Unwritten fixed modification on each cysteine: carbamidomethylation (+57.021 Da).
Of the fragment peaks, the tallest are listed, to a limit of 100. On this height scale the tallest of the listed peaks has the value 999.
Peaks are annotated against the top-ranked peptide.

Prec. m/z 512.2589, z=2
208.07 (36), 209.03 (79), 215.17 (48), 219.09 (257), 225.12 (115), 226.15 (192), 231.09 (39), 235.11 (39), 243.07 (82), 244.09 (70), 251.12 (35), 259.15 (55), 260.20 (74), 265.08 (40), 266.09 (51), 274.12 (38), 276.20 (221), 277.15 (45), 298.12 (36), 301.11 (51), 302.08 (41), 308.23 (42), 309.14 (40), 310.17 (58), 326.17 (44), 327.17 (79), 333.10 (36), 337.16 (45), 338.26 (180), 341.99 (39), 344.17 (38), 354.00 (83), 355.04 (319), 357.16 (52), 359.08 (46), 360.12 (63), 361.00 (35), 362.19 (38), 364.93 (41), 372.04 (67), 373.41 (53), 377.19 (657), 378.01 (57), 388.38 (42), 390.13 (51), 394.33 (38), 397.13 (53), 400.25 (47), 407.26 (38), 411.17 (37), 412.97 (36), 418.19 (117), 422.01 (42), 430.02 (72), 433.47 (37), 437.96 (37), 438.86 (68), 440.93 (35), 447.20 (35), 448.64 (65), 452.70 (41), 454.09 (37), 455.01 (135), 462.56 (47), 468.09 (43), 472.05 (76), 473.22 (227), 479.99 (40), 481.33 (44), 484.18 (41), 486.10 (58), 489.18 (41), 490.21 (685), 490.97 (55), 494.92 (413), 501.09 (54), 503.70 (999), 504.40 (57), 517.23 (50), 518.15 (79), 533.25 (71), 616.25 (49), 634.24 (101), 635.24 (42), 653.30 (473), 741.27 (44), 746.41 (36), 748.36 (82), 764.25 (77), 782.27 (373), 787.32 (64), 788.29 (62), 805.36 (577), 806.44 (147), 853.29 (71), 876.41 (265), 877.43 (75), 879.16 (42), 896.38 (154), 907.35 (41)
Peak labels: [(260.20, "y2 +LK"), (418.19, "y4 +GT"), (533.25, "y5 +D"), (634.24, "y6 +T"), (748.36, "y7 +N"), (805.36, "y8 +G"), (876.41, "y9 +A"), (219.09, "b2 +FA"), (276.20, "b3 +G"), (390.13, "b4 +N"), (764.25, "b8"), (243.07, "y2-NH3"), (344.17, "y3-NH3"), (400.25, "y4-H2O"), (473.22, "b5-H2O"), (362.19, "a4"), (503.70, "parent-H2O^2+"), (806.44, "y8 13C")]
Leading candidate: FAGNTDGTLK - near certain, 99%
Formula: C44H70N12O16
Precursor mass error: -0.0 ppm
Share of listed intensity explained: 33%
Source protein: Uncharacterized protein YxaL (yxaL, P42111)
Taxon: Bacillus subtilis
Precursor neutral mass: 1022.503 Da
Order not fixed by the main ion series: G7-T8, L9-K10

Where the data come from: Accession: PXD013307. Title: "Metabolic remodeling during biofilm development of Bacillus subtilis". Species: Bacillus subtilis subsp. subtilis NCIB 3610 = ATCC 6051 = DSM 10. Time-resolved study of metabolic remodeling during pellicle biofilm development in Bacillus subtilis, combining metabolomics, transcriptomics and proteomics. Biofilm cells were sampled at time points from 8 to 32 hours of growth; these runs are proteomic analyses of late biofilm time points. Recorded for this sample: strain: NCIB 3610; material: pellicle biofilm cells; time: 28 h. Enzyme: trypsin. Fragmentation technique: HCD. Low-resolution MS/MS; allow 0.5 m/z on fragment masses.